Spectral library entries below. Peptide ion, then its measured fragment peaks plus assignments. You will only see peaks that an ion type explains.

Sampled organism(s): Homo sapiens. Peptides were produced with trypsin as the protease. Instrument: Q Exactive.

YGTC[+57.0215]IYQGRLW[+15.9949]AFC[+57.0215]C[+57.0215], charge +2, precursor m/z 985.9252
136.076 999 immonium Y
179.048 278 y1
304.129 99 b3-H2O
321.068 120 y2-H2O
339.079 715 y2
486.146 105 y3
1071.508 90 a9
1085.463 366 y8
1099.498 553 b9
1184.585 471 a10
1212.577 234 b10
1213.528 274 y9
1376.583 616 y10
1414.653 79 b11
1489.682 96 y11
Est. probability: 90%

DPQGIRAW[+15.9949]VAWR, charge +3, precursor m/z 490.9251
158.092 77 y1-NH3
159.091 194 immonium W
175.119 413 y1
185.092 349 a2
195.076 159 b2-H2O
213.087 117 b2
226.118 91 int. PQ
327.213 36 int. GIR
344.171 108 y2-NH3
361.198 101 y2
432.234 302 y3
452.581 63 y11+++
480.761 102 y7++
531.302 208 y4
537.302 85 y8++
565.813 999 y9++
621.330 573 y10-NH3++
629.842 687 y10++
678.369 61 y11++
733.376 73 y5
804.413 169 y6
943.487 53 y7-NH3
1056.571 20 y8-NH3
Est. probability: 90%